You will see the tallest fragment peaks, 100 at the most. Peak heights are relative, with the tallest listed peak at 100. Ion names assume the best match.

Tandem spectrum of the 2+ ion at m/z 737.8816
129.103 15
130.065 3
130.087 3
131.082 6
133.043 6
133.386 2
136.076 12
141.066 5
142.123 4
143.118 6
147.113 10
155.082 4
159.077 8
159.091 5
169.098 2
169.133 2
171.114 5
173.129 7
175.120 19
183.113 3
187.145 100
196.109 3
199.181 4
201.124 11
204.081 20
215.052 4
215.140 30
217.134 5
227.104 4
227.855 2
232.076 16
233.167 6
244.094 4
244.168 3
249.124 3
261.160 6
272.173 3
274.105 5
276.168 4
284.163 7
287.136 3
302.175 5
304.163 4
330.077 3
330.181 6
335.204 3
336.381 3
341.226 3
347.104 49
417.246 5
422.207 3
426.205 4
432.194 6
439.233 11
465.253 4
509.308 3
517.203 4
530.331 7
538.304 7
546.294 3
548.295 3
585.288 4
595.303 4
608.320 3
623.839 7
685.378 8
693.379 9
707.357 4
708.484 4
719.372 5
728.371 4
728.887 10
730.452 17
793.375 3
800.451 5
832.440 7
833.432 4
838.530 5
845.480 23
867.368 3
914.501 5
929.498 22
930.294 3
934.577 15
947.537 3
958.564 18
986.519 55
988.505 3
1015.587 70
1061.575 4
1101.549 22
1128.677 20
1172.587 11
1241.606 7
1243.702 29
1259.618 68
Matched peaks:
175.120	y1
304.163	y2
417.246	y3
530.331	y4
730.452	y6
845.480	y7
958.564	y8
1015.587	y9
1128.677	y10
1243.702	y11
232.076	b2
347.104	b3
517.203	b5
287.136	y2-17
133.043	a1
204.081	a2
728.887	p-18^2
Candidate sequences:
1. C[+57.0215]ADLGLDTVLIER (confidence 90%)
Mods: carbamidomethylation on C1 | Formula: C62H107N17O22S | Backbone bonds with an ion: 10 of 12 | Order not shown by the fragments: C1-A2, T8-V9

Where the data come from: Peptides were generated by digestion with trypsin. The instrument was Orbitrap Fusion Lumos.